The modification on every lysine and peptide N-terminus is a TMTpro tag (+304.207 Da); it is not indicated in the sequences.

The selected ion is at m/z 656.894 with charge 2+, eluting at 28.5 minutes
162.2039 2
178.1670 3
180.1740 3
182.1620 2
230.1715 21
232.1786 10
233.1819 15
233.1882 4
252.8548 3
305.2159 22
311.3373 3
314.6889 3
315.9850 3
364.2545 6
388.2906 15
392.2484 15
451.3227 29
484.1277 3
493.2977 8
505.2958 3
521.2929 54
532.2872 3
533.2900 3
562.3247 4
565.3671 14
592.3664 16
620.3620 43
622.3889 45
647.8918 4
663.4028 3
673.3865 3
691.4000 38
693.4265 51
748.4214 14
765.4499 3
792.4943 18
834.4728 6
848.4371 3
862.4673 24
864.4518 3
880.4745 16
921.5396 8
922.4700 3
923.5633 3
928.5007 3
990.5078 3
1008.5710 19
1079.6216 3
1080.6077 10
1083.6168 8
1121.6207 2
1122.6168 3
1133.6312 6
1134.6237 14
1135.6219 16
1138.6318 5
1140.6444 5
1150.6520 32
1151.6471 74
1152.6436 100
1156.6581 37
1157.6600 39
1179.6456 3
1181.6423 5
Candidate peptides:
1. SEVAGNK: 99%
Chemical formula: C44[13C]14H99N11[15N]4O18 | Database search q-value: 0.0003
Marked peaks:
| m/z | ion |
|---|---|
| 451.3227 | y1 +K |
| 565.3671 | y2 +N |
| 622.3889 | y3 +G |
| 693.4265 | y4 +A |
| 792.4943 | y5 +V |
| 921.5396 | y6 +E |
| 392.2484 | b1 +S |
| 521.2929 | b2 +E |
| 620.3620 | b3 +V |
| 691.4000 | b4 +A |
| 748.4214 | b5 +G |
| 862.4673 | b6 +N |
| 673.3865 | b4-H2O |
| 364.2545 | a1 |
| 493.2977 | a2 |
| 592.3664 | a3 |
| 663.4028 | a4 |
| 834.4728 | a6 |
| 647.8918 | precursor-H2O++ |
| 305.2159 | tag ion |

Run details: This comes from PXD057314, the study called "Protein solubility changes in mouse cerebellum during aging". The origin of the sample is Mus musculus. Conditions of this sample: run type: fraction series; material: cerebellum; fraction: 64. The digestion used trypsin. The measurements used Orbitrap Exploris 480 as the mass spectrometer and HCD for fragmentation.